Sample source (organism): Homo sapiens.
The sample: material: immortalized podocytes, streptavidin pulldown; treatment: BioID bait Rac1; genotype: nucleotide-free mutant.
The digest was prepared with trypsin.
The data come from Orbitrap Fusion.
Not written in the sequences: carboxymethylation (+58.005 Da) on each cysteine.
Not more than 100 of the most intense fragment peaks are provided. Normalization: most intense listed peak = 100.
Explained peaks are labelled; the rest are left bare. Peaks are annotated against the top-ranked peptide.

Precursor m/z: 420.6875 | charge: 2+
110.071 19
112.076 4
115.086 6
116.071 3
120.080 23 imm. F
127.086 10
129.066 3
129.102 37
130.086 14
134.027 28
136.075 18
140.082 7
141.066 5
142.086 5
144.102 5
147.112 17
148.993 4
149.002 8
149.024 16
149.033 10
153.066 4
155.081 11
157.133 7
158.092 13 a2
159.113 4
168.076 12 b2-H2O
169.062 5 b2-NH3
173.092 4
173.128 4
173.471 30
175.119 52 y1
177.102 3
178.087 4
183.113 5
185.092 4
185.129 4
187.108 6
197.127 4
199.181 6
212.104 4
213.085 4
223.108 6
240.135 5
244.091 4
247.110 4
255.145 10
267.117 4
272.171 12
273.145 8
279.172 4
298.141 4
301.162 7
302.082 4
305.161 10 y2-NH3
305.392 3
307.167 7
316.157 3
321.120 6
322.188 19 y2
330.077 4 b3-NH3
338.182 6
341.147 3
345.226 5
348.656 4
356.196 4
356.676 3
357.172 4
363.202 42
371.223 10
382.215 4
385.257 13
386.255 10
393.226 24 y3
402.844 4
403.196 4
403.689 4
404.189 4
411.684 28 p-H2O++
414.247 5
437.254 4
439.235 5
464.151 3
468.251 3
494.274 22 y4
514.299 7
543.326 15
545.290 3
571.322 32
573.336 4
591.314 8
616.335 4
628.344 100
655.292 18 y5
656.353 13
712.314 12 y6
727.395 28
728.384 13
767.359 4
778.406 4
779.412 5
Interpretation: QGCTAFR
Confidence: 0.99
Intensity explained: 23%
Bonds covered: 6 of 6
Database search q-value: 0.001
Protein match: Dedicator of cytokinesis protein 9 (DOCK9, Q9BZ29)
Location: 1680-1686